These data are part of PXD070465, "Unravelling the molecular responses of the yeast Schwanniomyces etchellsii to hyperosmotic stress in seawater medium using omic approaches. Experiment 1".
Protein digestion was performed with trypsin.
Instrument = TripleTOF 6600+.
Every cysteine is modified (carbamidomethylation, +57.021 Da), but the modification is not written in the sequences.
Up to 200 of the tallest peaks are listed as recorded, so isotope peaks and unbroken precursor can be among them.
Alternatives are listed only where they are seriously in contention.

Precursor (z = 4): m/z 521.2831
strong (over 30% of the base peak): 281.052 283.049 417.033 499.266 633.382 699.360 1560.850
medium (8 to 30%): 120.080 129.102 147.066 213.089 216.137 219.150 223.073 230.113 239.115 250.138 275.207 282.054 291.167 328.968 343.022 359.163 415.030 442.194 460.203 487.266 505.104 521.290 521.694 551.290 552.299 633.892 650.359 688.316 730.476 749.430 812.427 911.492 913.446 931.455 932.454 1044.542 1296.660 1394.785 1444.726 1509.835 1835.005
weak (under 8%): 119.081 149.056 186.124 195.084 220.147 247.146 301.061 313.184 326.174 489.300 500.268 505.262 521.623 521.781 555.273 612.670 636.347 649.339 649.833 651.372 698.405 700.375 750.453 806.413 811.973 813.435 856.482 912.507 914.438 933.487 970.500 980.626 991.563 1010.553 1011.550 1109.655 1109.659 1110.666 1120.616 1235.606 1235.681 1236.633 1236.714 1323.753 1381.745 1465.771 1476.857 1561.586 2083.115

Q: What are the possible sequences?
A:
* TQETLDEGVEHILKVDKK | secure, 99%

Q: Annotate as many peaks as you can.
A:
y2	275.207
y4	489.300
y6	730.476
y8	980.626
y9	1109.659
y11^2	633.382
y12	1394.785
y13	1509.835
y14^2	811.973
b2	230.113
b3	359.163
b4	460.203
b6	688.316
y1-H2O	129.102
y16-H2O	1835.005
b2-NH3	213.089
b4-H2O	442.194
b5-H2O	555.273

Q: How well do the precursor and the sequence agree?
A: The m/z calculates to 521.2824, so the error is +1.4 ppm.